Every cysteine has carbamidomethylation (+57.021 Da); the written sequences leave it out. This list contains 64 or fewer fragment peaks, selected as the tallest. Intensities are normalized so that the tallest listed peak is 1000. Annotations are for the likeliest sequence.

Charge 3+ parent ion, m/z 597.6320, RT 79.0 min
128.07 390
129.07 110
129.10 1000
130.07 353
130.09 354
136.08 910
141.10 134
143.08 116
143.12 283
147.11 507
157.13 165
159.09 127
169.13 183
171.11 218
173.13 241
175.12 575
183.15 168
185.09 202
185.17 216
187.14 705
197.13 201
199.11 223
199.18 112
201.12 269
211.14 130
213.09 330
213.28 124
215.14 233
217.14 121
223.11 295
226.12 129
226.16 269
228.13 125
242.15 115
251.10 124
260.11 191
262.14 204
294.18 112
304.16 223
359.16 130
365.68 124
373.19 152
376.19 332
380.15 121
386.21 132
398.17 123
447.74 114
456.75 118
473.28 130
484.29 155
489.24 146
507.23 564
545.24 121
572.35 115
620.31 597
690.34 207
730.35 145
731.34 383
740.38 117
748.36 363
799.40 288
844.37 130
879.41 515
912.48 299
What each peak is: y1-H2O at 129.10 | y1-NH3 at 130.09 | Y immonium at 136.08 | y1 at 147.11 | b2 at 226.16 | y2 at 262.14 | y3-NH3 at 359.16 | y6-H2O++ at 365.68 | int(LMQ) at 373.19 | b8-H2O++ at 447.74 | b8++ at 456.75 | int(PDYL) at 489.24 | y4 at 507.23 | y5 at 620.31 | y6-H2O at 730.35 | y6-NH3 at 731.34 | y6 at 748.36 | b7 at 799.40 | y7 at 879.41 | b8 at 912.48
Proposed sequence: PKPTPDYLMQLMNDK (99%)
Elemental formula: C79H127N19O24S2; Monoisotopic mass: 1789.8743 Da; Error: -0.1 ppm; Matched intensity: 45%; From protein: KH domain-containing RNA-binding protein QKI (QKI, Q96PU8); Taxon: Homo sapiens; Neutral mass: 1789.874 Da

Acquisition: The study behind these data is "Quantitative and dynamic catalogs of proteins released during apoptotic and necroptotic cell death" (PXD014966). The origin of the sample is Homo sapiens. Sample conditions: treatment: vehicle (DMSO); time: 7 h; method: label-free. The sample was digested using trypsin. Fragmentation | HCD.